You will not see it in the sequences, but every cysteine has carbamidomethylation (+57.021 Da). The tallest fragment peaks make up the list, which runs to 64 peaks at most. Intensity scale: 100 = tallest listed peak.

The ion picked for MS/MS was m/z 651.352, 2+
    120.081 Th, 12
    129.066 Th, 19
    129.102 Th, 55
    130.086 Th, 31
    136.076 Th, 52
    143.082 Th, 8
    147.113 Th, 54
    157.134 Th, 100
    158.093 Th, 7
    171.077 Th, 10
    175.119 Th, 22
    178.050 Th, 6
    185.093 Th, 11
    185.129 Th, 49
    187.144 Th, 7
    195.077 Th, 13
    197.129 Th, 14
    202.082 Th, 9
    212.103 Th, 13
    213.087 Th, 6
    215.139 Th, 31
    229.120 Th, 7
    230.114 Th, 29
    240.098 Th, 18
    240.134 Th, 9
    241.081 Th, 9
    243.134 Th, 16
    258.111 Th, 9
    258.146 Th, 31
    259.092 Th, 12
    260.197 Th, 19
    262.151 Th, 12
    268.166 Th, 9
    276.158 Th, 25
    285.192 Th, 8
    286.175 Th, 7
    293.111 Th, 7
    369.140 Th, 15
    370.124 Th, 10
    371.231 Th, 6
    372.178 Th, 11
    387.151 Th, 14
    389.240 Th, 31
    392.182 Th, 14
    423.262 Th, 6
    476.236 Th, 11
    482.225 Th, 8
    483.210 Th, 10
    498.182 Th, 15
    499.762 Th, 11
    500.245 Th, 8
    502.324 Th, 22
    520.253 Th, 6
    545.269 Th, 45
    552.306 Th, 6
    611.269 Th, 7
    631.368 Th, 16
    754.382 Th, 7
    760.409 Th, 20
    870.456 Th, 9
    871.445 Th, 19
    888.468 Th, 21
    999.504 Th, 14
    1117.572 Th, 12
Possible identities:
1. ALTQQEELLEK, 99%
Theoretical neutral mass: 1300.6874 Da | Backbone bonds with an ion: 9 of 10 | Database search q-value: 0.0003 | Observed mass: 1300.689 Da
Explained peaks: 147.113 (y1) | 276.158 (y2) | 389.240 (y3) | 502.324 (y4) | 631.368 (y5) | 760.409 (y6) | 888.468 (y7) | 1117.572 (y9) | 185.129 (b2) | 286.175 (b3) | 129.102 (y1-18) | 130.086 (y1-17) | 258.146 (y2-18) | 371.231 (y3-18) | 870.456 (y7-18) | 871.445 (y7-17) | 999.504 (y8-17) | 499.762 (y8-18(2+)) | 268.166 (b3-18) | 157.134 (a2) | 187.144 (LT-28 internal) | 197.129 (LT-18 internal) | 212.103 (TQ-18 internal) | 215.139 (LT internal) | 230.114 (TQ internal) | 240.098 (QE-18 internal) | 241.081 (EE-18 internal) | 243.134 (EL internal) | 258.111 (QE internal) | 259.092 (EE internal) | 369.140 (QEE-18 internal) | 372.178 (EEL internal) | 387.151 (QEE internal)

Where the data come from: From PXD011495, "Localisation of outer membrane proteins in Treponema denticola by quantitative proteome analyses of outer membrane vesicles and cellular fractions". Sample source (organism): Treponema denticola ATCC 35405. The sample: strain: ATCC 35405. Proteins were subjected to digestion with trypsin. Instrument and fragmentation method: Q Exactive, HCD.